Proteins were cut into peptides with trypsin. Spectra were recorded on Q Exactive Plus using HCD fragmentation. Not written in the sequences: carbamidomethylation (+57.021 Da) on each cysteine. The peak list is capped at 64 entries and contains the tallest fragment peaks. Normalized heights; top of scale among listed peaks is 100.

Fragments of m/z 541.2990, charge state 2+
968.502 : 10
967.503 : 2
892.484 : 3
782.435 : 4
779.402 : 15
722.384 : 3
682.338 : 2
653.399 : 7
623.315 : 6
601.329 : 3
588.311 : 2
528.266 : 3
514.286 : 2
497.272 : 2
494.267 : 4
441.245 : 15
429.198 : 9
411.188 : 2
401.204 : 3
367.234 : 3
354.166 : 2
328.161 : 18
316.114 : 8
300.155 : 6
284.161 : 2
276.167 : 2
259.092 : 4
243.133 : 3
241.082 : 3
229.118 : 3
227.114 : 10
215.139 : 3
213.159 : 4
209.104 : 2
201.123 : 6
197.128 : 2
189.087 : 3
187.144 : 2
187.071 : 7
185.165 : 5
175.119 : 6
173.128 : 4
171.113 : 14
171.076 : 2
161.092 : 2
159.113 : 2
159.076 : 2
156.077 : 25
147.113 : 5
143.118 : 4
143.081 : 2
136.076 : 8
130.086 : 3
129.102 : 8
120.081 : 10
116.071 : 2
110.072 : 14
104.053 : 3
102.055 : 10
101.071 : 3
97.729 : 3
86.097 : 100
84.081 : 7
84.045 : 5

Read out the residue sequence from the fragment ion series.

The precursor's neutral mass is 1080.583 Da, given m/z 541.2990 and charge 2+.

y series, reading in from the C-terminus, initial value water plus a proton (19.018):
y1 156.077: +137.059 = H
y2 227.114: +71.037 = A
y3 328.161: +101.047 = T
y4 441.245: +113.084 = L/I
y6 653.399: +212.154 = a gap consistent with L/I + V
y7 782.435: +129.036 = E
y? 968.502: +186.067 = a gap consistent with W, or A + D, or E + G
Gap between the last y ion and the whole peptide (MH+): 113.09 = L/I

Here is the b series, read from the N-terminus and starting from a proton (1.007):
b2 171.113: +170.106 = a gap consistent with A + V, or G + L/I
b3 300.155: +129.042 = E
b4 429.198: +129.043 = E

From b 171.113, y 968.502 and the neutral mass: 57.02 = G

What the steps support is LGEE[212.154]LTAH; they leave the rest open. Leu and Ile weigh the same, so both are written L.

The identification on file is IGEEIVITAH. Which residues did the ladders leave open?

- IV: calculated 212.152, observed 212.154
Calculated mass 1080.582 Da; observed 1080.583 Da.

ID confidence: very high
Assignments: 156.077 y1, 227.114 y2, 328.161 y3, 441.245 y4, 653.399 y6, 782.435 y7, 968.502 y9, 171.113 b2, 300.155 b3, 429.198 b4, 209.104 y2-H2O, 411.188 b4-H2O, 143.118 a2, 401.204 a4, 159.076 internal-GE-CO, 185.165 internal-IV-CO, 187.071 internal-GE, 187.144 internal-IT-CO, 197.128 internal-IT-H2O, 213.159 internal-IV, 215.139 internal-IT, 241.082 internal-EE-H2O, 243.133 internal-EI, 259.092 internal-EE, 316.114 internal-GEE, 84.045 imm E-H2O, 86.097 imm L/I, 102.055 imm E, 110.072 imm H